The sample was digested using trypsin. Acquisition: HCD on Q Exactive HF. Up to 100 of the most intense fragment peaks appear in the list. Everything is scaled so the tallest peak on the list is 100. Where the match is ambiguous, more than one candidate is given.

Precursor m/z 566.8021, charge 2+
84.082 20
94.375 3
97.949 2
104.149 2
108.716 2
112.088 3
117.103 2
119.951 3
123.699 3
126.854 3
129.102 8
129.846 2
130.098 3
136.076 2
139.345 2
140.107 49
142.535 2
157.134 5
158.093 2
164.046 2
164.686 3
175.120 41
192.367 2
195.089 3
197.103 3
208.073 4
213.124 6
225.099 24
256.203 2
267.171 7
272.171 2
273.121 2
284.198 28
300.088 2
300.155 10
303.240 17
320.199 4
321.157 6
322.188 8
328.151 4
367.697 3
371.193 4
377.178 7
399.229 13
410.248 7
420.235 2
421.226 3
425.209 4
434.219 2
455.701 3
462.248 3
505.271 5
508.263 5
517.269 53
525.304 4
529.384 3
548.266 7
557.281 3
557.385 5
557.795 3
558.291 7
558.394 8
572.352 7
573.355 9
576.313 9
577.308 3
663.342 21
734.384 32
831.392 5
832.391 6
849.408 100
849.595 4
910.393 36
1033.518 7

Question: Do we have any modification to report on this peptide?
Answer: Yes, the peptide has propionylation on K2.

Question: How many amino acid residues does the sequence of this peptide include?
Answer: 10 amino acid residues.

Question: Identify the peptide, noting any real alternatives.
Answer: VK[+56.0262]DASAKSDR
Certainty: 90%

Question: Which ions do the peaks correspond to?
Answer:
| m/z | ion |
|---|---|
| 84.082 | immonium K-NH3 |
| 112.088 | immonium R-NH3 |
| 158.093 | y(1)-NH3 |
| 175.120 | y(1) |
| 256.203 | a(2) |
| 267.171 | b(2)-NH3 |
| 273.121 | y(2)-NH3 |
| 284.198 | b(2) |
| 300.155 | int K[+56.0262]D |
| 367.697 | y(7)^2 |
| 371.193 | int K[+56.0262]DA |
| 377.178 | y(3) |
| 399.229 | b(3) |
| 425.209 | y(8)^2 |
| 505.271 | y(4) |
| 508.263 | y(9)-H2O^2 |
| 517.269 | y(9)^2 |
| 557.795 | p-H2O^2 |
| 558.291 | p-NH3^2 |
| 576.313 | y(5) |
| 663.342 | y(6) |
| 734.384 | y(7) |
| 831.392 | y(8)-H2O |
| 832.391 | y(8)-NH3 |
| 849.408 | y(8) |
| 1033.518 | y(9) |

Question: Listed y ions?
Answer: y1, y3, y4, y5, y6, y7, y8 and y9.

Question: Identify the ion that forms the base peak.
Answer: The identity of the m/z 849.408 peak is y(8): the last 8 residues (DASAKSDR), charge 1+.